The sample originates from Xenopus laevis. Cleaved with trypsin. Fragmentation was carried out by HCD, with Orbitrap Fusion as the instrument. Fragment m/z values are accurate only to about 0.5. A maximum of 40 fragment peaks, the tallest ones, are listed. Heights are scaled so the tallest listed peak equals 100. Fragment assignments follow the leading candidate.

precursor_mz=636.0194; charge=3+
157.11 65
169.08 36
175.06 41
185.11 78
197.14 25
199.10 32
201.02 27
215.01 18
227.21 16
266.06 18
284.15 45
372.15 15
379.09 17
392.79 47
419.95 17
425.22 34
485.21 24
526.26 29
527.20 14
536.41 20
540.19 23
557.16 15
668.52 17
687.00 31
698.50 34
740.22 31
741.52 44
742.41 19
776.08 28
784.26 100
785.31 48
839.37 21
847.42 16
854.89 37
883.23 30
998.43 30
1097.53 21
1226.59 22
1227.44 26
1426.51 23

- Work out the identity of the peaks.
  175.06 = y1, 425.22 = y3, 540.19 = y4, 784.26 = y6, 392.79 = y6++, 883.23 = y7, 998.43 = y8, 1097.53 = y9, 1226.59 = y10, 1426.51 = y12, 185.11 = b2, 284.15 = b3, 741.52 = b14++, 266.06 = b3-H2O, 157.11 = a2 or y1-H2O, 785.31 = y6 isotope

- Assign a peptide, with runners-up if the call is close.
  1) ALVPVSIEVDVPFDLHR - near certain